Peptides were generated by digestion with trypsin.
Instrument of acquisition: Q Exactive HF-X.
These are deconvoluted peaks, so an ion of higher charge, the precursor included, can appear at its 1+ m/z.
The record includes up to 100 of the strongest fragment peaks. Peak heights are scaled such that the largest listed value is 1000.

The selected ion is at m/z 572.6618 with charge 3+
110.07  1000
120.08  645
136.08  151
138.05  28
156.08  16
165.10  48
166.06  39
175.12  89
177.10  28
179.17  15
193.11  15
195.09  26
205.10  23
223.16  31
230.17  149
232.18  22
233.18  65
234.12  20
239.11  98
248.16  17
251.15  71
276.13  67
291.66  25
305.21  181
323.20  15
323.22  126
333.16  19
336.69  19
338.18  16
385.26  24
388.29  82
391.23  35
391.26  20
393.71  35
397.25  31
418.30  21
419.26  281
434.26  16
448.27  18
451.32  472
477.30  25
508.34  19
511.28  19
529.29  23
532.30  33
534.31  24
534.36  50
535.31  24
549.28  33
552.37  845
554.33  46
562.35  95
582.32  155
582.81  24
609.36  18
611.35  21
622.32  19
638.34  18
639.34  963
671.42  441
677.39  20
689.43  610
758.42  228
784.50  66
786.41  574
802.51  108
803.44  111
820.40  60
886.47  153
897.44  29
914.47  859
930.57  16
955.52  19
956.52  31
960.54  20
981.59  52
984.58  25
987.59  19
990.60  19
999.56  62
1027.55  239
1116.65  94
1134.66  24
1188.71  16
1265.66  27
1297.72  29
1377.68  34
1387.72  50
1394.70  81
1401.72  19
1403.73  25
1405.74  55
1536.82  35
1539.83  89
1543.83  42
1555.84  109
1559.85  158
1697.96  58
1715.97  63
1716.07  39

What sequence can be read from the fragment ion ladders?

Precursor record: m/z 572.6618 | charge 3+ | neutral mass 1714.964 Da.

y-ion series, C-terminus onward, starting at 19.018 (water plus a proton):
y1 451.32: +432.30 = K(+304.21)
y2 552.37: +101.05 = T
y3 689.43: +137.06 = H
y4 802.51: +113.08 = L/I
y5 930.57: +128.06 = Q
y7 1134.66: +204.09 = tentatively F + G, order unknown
y8 1297.72: +163.06 = Y
The gap from the last y ion to the whole peptide (MH+) is 418.25, which corresponds to N with the terminal +304.21

b ions in order from the N-terminus, measured from a proton (1.007):
b1 419.26: +418.25 = N with the terminal +304.21
b2 582.32: +163.06 = Y
b3 639.34: +57.02 = G
b4 786.41: +147.07 = F
b5 914.47: +128.06 = Q
b6 1027.55: +113.08 = L/I
b8 1265.66: +238.11 = tentatively H + T, order unknown
MH+ minus water minus the last b ion: 432.30 = K(+304.21)

Peptide: (+304.21)-NYGFQIHTK(+304.21) | calculated mass: 1714.965 Da. The ladders do not distinguish L from I.

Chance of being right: 99%
Fragment annotation: 110.07 H immonium | 120.08 F immonium | 136.08 Y immonium | 177.10 GF-CO internal | 205.10 GF internal | 223.16 IH-CO internal | 239.11 HT internal | 251.15 IH internal | 276.13 FQ internal | 305.21 intact tag | 333.16 GFQ internal | 391.26 a1 | 419.26 b1 | 451.32 y1 | 534.36 y2-H2O | 552.37 y2 | 554.33 a2 | 582.32 b2 | 582.81 b7²⁺ | 611.35 a3 | 622.32 b3-NH3 | 639.34 b3 | 671.42 y3-H2O | 689.43 y3 | 758.42 a4 | 784.50 y4-H2O | 786.41 b4 | 802.51 y4 | 886.47 a5 | 897.44 b5-NH3 | 914.47 b5 | 930.57 y5 | 999.56 a6 | 1027.55 b6 | 1116.65 y7-H2O | 1134.66 y7 | 1265.66 b8 | 1297.72 y8 | 1715.97 precursor